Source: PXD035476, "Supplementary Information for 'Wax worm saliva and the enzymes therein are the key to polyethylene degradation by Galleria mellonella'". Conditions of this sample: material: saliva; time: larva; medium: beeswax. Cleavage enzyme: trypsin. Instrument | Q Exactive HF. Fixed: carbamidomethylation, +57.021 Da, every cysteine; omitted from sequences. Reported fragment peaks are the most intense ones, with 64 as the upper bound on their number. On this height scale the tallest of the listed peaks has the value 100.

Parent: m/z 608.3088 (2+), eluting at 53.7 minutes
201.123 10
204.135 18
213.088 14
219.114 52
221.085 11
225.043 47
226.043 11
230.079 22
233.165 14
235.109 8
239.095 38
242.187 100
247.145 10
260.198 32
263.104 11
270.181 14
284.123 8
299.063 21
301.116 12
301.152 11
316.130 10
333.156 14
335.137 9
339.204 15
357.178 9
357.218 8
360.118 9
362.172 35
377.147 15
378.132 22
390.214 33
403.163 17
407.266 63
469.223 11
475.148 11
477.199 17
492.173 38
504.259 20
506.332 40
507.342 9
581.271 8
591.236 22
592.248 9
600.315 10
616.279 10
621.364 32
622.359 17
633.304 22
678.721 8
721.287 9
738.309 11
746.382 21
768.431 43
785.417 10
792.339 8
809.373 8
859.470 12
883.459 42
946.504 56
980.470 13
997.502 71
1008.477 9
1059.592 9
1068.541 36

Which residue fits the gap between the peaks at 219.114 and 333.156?
Observed 114.042, residue mass 114.043, matched to asparagine (N).

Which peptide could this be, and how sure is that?
FANDFDVFLK
Posterior probability: 0.99

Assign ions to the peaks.
219.114	b2
242.187	y2-18
260.198	y2
301.116	int AND
316.130	b3-17
333.156	b3
362.172	int FDV
377.147	int NDF
378.132	int DFD
407.266	y3
477.199	int DFDV
492.173	int NDFD
506.332	y4
621.364	y5
768.431	y6
883.459	y7
980.470	y8-17
997.502	y8
1068.541	y9

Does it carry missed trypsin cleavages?
No site was missed.

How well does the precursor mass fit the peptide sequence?
Error +4.8 ppm vs. calculated m/z 608.3059.

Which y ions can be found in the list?
y2, y3, y4, y5, y6, y7, y8 and y9.

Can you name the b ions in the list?
b2 and b3.